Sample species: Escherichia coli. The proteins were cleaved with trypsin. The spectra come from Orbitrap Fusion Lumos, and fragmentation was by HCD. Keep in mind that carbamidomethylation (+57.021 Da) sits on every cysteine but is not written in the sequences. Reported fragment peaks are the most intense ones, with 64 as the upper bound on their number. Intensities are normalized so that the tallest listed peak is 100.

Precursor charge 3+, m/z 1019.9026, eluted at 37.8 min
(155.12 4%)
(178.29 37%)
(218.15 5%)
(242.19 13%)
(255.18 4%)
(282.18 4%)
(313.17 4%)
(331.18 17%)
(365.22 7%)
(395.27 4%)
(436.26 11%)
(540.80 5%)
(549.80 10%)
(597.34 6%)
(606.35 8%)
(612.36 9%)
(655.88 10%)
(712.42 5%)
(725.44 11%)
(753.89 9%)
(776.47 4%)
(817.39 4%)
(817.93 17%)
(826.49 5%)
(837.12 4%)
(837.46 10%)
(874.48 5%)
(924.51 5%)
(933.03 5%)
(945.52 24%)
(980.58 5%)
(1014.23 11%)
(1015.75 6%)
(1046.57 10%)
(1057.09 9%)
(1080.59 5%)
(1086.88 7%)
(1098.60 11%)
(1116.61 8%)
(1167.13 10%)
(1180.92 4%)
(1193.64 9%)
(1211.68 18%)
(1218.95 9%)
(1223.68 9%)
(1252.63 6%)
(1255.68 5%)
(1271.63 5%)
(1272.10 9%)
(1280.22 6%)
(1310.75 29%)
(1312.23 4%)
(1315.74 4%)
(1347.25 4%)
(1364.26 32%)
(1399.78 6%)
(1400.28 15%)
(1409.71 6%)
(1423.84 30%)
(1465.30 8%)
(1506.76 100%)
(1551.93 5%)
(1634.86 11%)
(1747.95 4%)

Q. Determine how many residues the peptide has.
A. The peptide is 29 residues long.

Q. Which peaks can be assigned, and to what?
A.
m/z 218.15: y2 +AK
m/z 365.22: y3 +F
m/z 436.26: y4 +A
m/z 945.52: y9
m/z 1046.57: y10 +T
m/z 1193.64: y11 +F
m/z 1409.71: y13 +SE
m/z 1506.76: y14 +P
m/z 753.89: y14^2
m/z 1634.86: y15 +K
m/z 817.93: y15^2
m/z 1747.95: y16 +I
m/z 874.48: y16^2
m/z 1116.61: y21^2
m/z 1167.13: y22^2 +T
m/z 1223.68: y23^2 +L
m/z 1280.22: y24^2 +L
m/z 1315.74: y25^2 +A
m/z 1364.26: y26^2 +P
m/z 1399.78: y27^2 +A
m/z 1465.30: y28^2 +M
m/z 331.18: b3 +KMA
m/z 612.36: b6 +PAL
m/z 725.44: b7 +L
m/z 826.49: b8 +T
m/z 1098.60: b11 +GNT
m/z 549.80: b11^2
m/z 1211.68: b12 +I
m/z 606.35: b12^2
m/z 1310.75: b13 +V
m/z 655.88: b13^2
m/z 1423.84: b14 +I
m/z 712.42: b14^2
m/z 1551.93: b15 +K
m/z 776.47: b15^2
m/z 933.03: b18^2 +PSE
m/z 1057.09: b20^2 +FT
m/z 1347.25: b26^2
m/z 313.17: b3-H2O
m/z 1080.59: b11-H2O
m/z 540.80: b11-H2O^2
m/z 597.34: b12-H2O^2
m/z 1014.23: precursor-NH3^3
m/z 242.19: int IK
m/z 282.18: int PAL
m/z 395.27: int PALL
m/z 1400.28: y27^2 iso1

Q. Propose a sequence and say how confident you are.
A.
1) KMAPALLTGNTIVIKPSEFTPNNAIAFAK - 99%

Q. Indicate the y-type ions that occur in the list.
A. y2, y3, y4, y9, y10, y11, y13, y14, y15, y16, y21, y22, y23, y24, y25, y26, y27 and y28.

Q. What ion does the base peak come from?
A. m/z 1506.76: y14, the last 14 residues (PSEFTPNNAIAFAK), charge 1+.

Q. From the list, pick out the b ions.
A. b3, b6, b7, b8, b11, b12, b13, b14, b15, b18, b20 and b26.

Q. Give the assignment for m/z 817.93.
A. The ion observed at m/z 817.93 is y15^2. It represents the last 15 residues (KPSEFTPNNAIAFAK), charge 2+.